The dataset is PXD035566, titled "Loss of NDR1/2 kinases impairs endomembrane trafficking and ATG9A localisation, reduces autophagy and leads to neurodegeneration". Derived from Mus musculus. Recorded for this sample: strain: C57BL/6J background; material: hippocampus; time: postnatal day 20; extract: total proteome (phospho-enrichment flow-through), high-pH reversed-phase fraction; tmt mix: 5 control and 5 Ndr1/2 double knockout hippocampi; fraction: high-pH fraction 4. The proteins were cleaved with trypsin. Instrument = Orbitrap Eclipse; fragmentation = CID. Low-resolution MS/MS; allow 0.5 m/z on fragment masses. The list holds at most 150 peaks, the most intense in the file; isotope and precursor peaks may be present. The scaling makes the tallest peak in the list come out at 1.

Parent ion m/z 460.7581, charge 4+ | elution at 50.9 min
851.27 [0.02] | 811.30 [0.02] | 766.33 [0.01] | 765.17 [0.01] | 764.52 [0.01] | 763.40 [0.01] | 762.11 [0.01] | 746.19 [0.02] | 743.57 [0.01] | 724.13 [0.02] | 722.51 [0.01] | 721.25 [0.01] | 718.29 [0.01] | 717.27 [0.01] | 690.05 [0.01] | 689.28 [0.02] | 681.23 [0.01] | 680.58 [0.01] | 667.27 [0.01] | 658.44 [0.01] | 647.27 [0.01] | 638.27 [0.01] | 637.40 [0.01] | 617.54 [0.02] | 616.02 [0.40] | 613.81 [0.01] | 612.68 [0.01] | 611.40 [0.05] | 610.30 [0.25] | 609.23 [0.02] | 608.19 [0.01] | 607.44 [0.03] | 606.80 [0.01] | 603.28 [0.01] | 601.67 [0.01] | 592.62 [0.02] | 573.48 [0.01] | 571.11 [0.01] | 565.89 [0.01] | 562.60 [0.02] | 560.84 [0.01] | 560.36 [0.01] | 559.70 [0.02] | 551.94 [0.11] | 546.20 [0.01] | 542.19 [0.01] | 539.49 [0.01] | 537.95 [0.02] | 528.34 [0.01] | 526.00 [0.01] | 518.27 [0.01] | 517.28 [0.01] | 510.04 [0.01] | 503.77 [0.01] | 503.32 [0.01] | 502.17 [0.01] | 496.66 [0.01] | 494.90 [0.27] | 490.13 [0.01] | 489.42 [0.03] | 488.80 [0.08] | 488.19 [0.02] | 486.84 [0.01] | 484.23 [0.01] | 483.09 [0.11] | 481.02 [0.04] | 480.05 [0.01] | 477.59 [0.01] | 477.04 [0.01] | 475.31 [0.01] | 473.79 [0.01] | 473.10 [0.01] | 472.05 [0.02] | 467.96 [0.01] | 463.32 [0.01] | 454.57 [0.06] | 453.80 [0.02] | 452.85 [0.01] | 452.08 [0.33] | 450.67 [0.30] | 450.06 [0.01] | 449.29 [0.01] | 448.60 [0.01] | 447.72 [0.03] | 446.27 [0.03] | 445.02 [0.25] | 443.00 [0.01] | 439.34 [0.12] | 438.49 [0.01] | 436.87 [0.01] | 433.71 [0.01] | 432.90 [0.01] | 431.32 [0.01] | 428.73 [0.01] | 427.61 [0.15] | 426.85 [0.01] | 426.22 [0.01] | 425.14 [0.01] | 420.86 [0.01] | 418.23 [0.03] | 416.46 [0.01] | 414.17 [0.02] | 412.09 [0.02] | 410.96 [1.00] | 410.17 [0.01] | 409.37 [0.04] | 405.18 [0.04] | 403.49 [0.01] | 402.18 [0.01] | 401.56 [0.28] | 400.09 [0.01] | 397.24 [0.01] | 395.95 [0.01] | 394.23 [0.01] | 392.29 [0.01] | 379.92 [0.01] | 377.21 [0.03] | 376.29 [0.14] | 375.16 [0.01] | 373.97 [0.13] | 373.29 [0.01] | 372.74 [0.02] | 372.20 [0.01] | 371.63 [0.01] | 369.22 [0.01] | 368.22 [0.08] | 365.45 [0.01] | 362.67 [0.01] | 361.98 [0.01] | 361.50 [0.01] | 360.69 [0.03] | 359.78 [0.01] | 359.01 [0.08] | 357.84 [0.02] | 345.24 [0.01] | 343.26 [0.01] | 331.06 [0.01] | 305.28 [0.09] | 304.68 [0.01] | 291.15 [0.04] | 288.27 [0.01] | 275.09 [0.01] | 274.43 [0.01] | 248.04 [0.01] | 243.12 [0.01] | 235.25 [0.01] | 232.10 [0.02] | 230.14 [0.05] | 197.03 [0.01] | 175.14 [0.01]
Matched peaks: {"376.29": "y1 +K[TMT6plex]", "610.30": "y3 +FS", "559.70": "y7^2", "359.01": "b1 +[TMT6plex]-E", "472.05": "b2 +L", "609.23": "b3 +H", "305.28": "b3^2", "851.27": "b5 +LE", "551.94": "b7^2 +HN", "616.02": "b8^2 +Q", "410.96": "b8^3", "446.27": "y2-17", "494.90": "b6^2 or y10^3", "377.21": "y1 isotope", "611.40": "y3 isotope"}
Best hit: [TMT6plex]-ELHLEHNQFSK[TMT6plex]
ID confidence: 0.99
Also possible: none close
Modifications: a TMT 6/10/11-plex tag on the N-terminus and a TMT 6/10/11-plex tag on K11
Elemental formula: C77[13C]8H132N20[15N]2O23
Share of listed intensity explained: 43%
Bond coverage: 8 of 10
Precursor neutral mass: 1839.003 Da
Residues the ladder does not order: H6-N7, F9-S10